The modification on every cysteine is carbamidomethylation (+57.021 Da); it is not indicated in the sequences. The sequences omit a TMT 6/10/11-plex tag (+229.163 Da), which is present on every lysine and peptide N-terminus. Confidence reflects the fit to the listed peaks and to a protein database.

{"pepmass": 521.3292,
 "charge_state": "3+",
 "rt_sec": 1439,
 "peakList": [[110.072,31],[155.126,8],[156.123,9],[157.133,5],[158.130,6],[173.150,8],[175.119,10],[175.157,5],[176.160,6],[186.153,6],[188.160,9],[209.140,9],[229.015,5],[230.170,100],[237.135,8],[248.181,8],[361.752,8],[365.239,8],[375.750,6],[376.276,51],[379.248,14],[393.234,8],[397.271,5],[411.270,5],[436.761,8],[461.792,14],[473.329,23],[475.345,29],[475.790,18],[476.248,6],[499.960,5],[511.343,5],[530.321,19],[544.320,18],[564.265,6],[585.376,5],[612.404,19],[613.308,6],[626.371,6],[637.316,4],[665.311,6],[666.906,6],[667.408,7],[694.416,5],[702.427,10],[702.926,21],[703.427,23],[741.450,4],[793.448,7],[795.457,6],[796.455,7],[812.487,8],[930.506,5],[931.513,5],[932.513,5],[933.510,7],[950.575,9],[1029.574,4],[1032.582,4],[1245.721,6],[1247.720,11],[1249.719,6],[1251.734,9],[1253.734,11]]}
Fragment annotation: imm. H (110.07), intact tag (230.17), a_1 (365.24), b_2^2+ (375.75), y_1 (376.28), b_1 (393.23), b_3^2+ (411.27), y_2 (475.35), b_4^2+ (475.79), b_5^2+ (544.32), y_6^2+ (585.38), y_3 (612.40), y_4 (741.45), y_5-17 (795.46), y_5 (812.49), b_4 (950.58)
Putative peptide: YKAEHVK (prob. 0.99)
Formula: C64[13C]12H123N14[15N]3O17
Share of listed intensity explained: 45%
Bond coverage: 6 of 6
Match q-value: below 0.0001
Source protein: Nebulin (Neb, A0A571BF58)
Location: 4974-4980
Observed mass: 1560.966 Da

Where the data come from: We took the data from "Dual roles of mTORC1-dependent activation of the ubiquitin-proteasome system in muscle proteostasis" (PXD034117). The sample was prepared from Mus musculus. The sample: material: skeletal muscle. Cleaved with trypsin. Spectrometer: Q Exactive HF.